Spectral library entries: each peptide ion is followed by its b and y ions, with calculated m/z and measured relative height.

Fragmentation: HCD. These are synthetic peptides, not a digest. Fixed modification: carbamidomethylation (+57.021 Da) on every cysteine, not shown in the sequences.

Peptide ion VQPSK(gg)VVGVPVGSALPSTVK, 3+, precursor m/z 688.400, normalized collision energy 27
147.1128 2 y1
228.1343 65 b2
412.2191 2 b4
455.2613 4 b8^2
504.7955 3 b9^2
528.3084 100 y11^2
531.3137 23 y5
553.3218 2 b10^2
577.8426 2 y12^2
644.3978 8 y6
654.3569 1 b5
715.4349 5 y7
802.4669 8 y8
826.4907 2 y16^2
852.4938 2 b7
859.4883 44 y9
909.5153 12 b8
918.5331 71 y18^2
958.5568 10 y10
1008.5837 21 b9
1055.6095 67 y11
1154.6780 2 y12
1211.6995 10 y13
1310.7678 5 y14
1409.8362 2 y15

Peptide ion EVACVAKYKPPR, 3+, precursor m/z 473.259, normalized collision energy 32
175.1190 10 y1
185.1159 6 y3^2
229.1183 7 b2
272.1717 6 y2
330.6950 2 y5^2
369.2245 67 y3
394.7425 10 y6^2
430.2610 32 y7^2
479.7953 33 y8^2
497.3195 18 y4
559.8106 49 y9^2
595.3292 100 y10^2
644.8633 5 y11^2
660.3828 32 y5
788.4777 11 y6
859.5148 14 y7
958.5833 5 y8

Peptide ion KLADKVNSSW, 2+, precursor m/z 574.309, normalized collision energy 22
205.0972 37 y1
242.1863 22 b2
292.1292 23 y2
313.2234 9 b3
379.1612 8 y3
428.2504 15 b4
428.7480 6 b8^2
472.2640 58 b9^2
493.2041 9 y4
592.2725 4 y5
655.4138 14 b6
720.3675 17 y6
769.4567 14 b7
835.3945 15 y7
856.4887 15 b8
906.4316 100 y8
943.5208 31 b9
1019.5156 92 y9

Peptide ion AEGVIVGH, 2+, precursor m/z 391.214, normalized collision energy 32
156.0768 70 y1
201.0870 41 b2
213.0982 100 y2
258.1085 22 b3
312.1666 54 y3
357.1768 2 b4
425.2507 31 y4
524.3191 3 y5
581.3406 25 y6
710.3832 1 y7

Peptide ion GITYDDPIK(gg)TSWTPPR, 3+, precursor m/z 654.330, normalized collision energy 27
171.1128 35 b2
175.1190 11 y1
185.1159 2 y3^2
235.6397 2 y4^2
272.1605 29 b3
328.6794 4 y5^2
369.2245 100 y3
435.2238 2 b4
470.2722 76 y4
543.7881 12 y8^2
550.2507 8 b5
559.2798 9 b9^2
609.8037 3 b10^2
648.8566 67 y10^2
653.3197 2 b11^2
656.3515 75 y5
665.2777 7 b6
706.3701 21 y11^2
743.3835 42 y6
763.8835 20 y12^2
844.4312 58 y7
845.4152 43 y13^2
875.4146 15 b8
895.9390 44 y14^2
1086.5691 16 y8
1117.5524 6 b9
1296.7059 8 y10
1305.6321 5 b11
1411.7328 2 y11

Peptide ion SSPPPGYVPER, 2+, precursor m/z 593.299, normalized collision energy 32
175.0713 1 b2
175.1190 3 y1
369.1768 2 b4
401.2143 4 y3
409.2138 22 y7^2
457.7402 77 y8^2
500.2827 2 y4
506.2665 100 y9^2
663.3461 2 y5
720.3675 4 y6
817.4203 33 y7
914.4730 22 y8
1011.5258 4 y9

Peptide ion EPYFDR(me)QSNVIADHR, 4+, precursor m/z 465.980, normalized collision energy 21
156.5926 2 y2^2
249.6246 4 y4^2
306.1666 11 y5^2
312.1779 12 y2
355.7008 3 y6^2
403.8864 8 y10^3
412.7223 4 y7^2
427.2048 7 y3
442.2287 76 y11^3
456.2383 10 y8^2
491.2515 97 y12^3
498.2419 42 y4
519.2380 3 b8^2
520.2676 1 y9^2
545.6060 100 y13^3
576.2595 3 b9^2
577.9569 2 y14^3
611.3260 23 y5
625.7936 5 b10^2
662.8395 3 y11^2
710.3944 3 y6

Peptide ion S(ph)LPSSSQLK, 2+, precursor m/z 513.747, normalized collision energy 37
147.1128 13 y1
260.1969 10 y2
281.0897 2 b2
373.7058 100 y7^2
388.2554 4 y3
475.2875 9 y4
562.3195 35 y5
649.3515 93 y6
746.4043 83 y7

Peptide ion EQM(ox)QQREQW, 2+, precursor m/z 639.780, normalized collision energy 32
205.0972 40 y1
258.1085 38 b2
618.2994 91 y4
746.3580 82 y5
817.3621 28 b6
874.4166 100 y6
1021.4520 60 y7

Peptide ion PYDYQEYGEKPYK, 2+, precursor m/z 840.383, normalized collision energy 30
147.1128 11 y1
261.1234 39 b2
310.1761 13 y2
376.1503 100 b3
407.2289 73 y3
535.3239 29 y4
539.2136 16 b4
652.8115 7 y10^2
664.3665 4 y5
667.2722 16 b5
685.7986 2 b11^2
710.3250 11 y11^2
721.3879 29 y6
767.3303 3 b12^2
791.8566 17 y12^2
796.3148 19 b6
884.4512 37 y7
959.3781 7 b7
1013.4938 33 y8
1016.3996 3 b8
1141.5524 19 y9
1145.4421 7 b9
1273.5371 8 b10
1304.6157 24 y10
1419.6427 37 y11
1582.7061 10 y12

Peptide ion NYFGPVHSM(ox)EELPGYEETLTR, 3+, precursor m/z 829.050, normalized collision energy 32
175.1190 6 y1
276.1666 4 y2
278.1135 22 b2
389.2507 3 y3
425.1819 13 b3
490.2984 10 y4
533.2642 45 y9^2
619.3409 16 y5
654.2717 2 b11^2
710.8137 2 b12^2
748.3835 16 y6
815.3835 3 b7
902.4155 3 b8
904.4120 8 y15^2
911.4469 14 y7
968.4683 33 y8
1002.4726 5 y17^2
1030.9833 6 y18^2
1065.5211 100 y9
1104.5176 12 y19^2
1178.6052 8 y10
1307.5361 9 b11
1420.6201 5 b12
1436.6903 3 y12
1670.7578 3 y14

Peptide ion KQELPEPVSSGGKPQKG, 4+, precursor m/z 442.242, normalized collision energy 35
204.1343 15 y2
215.1264 3 y4^2
250.1474 1 b4^2
257.1608 7 b2
298.6738 6 b5^2
332.1928 1 y3
336.1954 6 y7^2
347.8611 21 y11^3
363.1951 1 b6^2
379.7114 10 y8^2
386.2034 20 b3
423.2274 29 y9^2
429.2456 38 y4
472.7616 9 y10^2
499.2875 100 b4
521.2880 32 y11^2
557.3406 2 y5
576.7984 4 b11^2
596.3402 9 b5
614.3621 4 y6
671.3835 15 y7
725.3828 22 b6
758.4155 13 y8
845.4476 42 y9
944.5160 6 y10